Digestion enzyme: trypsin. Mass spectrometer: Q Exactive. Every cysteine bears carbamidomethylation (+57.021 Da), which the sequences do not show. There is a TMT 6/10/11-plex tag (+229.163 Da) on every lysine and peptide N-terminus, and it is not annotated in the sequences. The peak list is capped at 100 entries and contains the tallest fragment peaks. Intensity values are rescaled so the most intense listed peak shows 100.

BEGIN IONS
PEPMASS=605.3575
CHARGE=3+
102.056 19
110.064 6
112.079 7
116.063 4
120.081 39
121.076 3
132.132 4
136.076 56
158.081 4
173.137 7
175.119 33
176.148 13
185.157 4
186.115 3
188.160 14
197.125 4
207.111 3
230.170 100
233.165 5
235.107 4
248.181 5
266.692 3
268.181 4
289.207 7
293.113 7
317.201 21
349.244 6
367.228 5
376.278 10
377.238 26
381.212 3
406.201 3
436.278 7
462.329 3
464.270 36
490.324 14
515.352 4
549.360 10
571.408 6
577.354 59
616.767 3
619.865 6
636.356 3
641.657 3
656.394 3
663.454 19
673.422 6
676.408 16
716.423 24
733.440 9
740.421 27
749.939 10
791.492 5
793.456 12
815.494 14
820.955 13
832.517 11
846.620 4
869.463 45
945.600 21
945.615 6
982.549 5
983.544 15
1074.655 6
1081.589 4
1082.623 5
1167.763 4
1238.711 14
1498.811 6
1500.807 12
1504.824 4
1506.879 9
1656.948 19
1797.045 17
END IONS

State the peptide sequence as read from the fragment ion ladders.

With a charge of 3+, the precursor at m/z 605.3575 amounts to 1813.051 Da as a neutral molecule.

Starting from water plus a proton (19.018), the y series reads from the C-terminus:
y1 175.119: +156.101 = R
y 733.440: +558.321 = a stretch of undetermined residues
y 832.517: +99.077 = V
y 945.600: +113.083 = L/I
y 1074.655: +129.055 = E
From the final y ion to the whole peptide (MH+): 739.40 = a stretch of undetermined residues

Start at 1.007 (a proton) and follow the b series from the N-terminus:
b1 317.201: +316.194 = S with the terminal +229.16
b2 464.270: +147.069 = F
b3 577.354: +113.084 = L/I
b4 740.421: +163.067 = Y
b5 869.463: +129.042 = E
b6 982.549: +113.086 = L/I

Partial sequence: SFLYELV(558.321 Da)R. I and L are not distinguished.

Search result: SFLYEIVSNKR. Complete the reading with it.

SNK(tmt) accounts for the 558.321 gap (calc. 558.333).
Calculated mass 1813.050 Da; observed 1813.051 Da.

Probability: 99%
Fragment assignments: 102.056 = imm E | 120.081 = imm F | 136.076 = imm Y | 175.119 = y1 | 230.170 = cleaved tag | 266.692 = y2^2 | 289.207 = a1 | 293.113 = int(YE) | 317.201 = b1 | 367.228 = y4^2 | 436.278 = a2 | 464.270 = b2 | 515.352 = y2-NH3 | 549.360 = a3 | 577.354 = b3 | 716.423 = y4-NH3 | 733.440 = y4 | 740.421 = b4 | 815.494 = y5-NH3 | 832.517 = y5 | 869.463 = b5 | 945.600 = y6 | 982.549 = b6 | 1074.655 = y7